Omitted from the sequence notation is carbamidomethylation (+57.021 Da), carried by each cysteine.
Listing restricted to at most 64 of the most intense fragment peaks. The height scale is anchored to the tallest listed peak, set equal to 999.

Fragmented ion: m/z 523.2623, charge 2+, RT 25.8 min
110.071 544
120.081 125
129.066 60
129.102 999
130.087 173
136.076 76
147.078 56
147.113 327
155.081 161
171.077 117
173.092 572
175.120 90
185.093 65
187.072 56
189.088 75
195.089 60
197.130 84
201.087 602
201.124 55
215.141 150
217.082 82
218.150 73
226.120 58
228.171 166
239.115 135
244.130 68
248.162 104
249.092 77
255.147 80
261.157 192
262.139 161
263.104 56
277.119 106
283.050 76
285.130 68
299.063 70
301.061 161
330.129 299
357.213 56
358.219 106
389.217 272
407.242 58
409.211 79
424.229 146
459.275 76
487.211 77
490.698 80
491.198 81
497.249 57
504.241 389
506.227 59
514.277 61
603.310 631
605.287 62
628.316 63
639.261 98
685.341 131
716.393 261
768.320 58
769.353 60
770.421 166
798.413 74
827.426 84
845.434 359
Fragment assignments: 129.102 [y1-H2O], 130.087 [y1-NH3], 147.113 [y1], 173.092 [a2], 201.087 [b2], 201.124 [y2-NH3], 218.150 [y2], 330.129 [b3], 389.217 [y4], 487.211 [y5-NH3], 504.241 [y5], 603.310 [y6], 716.393 [y7], 827.426 [y8-H2O], 845.434 [y8]
Rank 1: AEEIVDGNAK, probability 99%
PTMs: none
Calculated monoisotopic mass: 1044.5088 Da
Matched intensity: 51%
Cleavages seen: 7 of 9
Neutral mass: 1044.510 Da
Specificity: one end was not made by the enzyme

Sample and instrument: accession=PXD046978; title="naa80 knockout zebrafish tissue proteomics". Biological source: Danio rerio. The sample: material: gut; genotype: wild type. Digestion protease: trypsin. Recorded with HCD fragmentation (instrument: Orbitrap Exploris 480).